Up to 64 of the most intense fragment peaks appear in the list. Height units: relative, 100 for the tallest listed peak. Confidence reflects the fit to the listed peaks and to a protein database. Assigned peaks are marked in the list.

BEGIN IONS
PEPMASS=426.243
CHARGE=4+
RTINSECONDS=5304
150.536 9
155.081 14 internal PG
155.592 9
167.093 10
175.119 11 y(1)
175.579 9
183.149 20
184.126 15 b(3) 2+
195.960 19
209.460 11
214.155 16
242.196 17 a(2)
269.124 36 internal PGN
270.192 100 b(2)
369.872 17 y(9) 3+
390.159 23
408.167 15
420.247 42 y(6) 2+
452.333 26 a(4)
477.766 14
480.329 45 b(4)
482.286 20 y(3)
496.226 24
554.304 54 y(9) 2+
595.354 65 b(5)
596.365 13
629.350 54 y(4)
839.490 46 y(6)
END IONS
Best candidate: RLPLDPGNPLFLH(+57.02)R - 0.75

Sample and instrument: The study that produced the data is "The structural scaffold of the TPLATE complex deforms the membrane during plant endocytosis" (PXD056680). Sample species: Arabidopsis thaliana. The protease used was trypsin.